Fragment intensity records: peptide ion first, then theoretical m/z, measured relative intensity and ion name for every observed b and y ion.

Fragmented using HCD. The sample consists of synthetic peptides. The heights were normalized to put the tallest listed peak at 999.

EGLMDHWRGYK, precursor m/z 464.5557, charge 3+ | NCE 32
147.11 140 y1
187.07 50 b2
262.15 30 y4++
300.16 20 b3
310.18 20 y2
355.19 170 y5++
367.20 60 y3
423.72 999 y6++
481.24 739 y7++
523.30 80 y4
541.75 20 b9++
546.76 899 y8++
603.30 140 y9++
623.28 160 b10++
631.81 160 y10++
709.38 370 y5
846.44 100 y6
961.46 90 y7
1092.50 20 y8

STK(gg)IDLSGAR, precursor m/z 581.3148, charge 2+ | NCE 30
175.12 70 y1
189.09 90 b2
246.16 20 y2
303.18 100 y3
330.17 10 b5++
390.21 240 y4
431.22 330 b3
487.27 539 y8++
503.29 300 y5
537.80 130 y9++
544.31 110 b4
618.32 999 y6
659.34 30 b5
731.40 999 y7
772.42 20 b6
973.54 230 y8

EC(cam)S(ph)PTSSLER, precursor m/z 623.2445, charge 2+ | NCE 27
175.12 240 y1
290.08 290 b2
304.16 280 y2
395.21 260 y7++
417.25 240 y3
457.08 100 b3
478.71 30 y8++
504.28 579 y4
558.72 130 y9++
591.31 899 y5
692.36 310 y6
789.41 999 y7
956.41 280 y8

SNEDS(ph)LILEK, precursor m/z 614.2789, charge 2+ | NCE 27
147.11 619 y1
202.08 869 b2
276.16 440 y2
331.12 110 b3
389.24 999 y3
502.32 320 y4
615.41 180 y5
782.41 270 y6
897.43 370 y7
1026.48 240 y8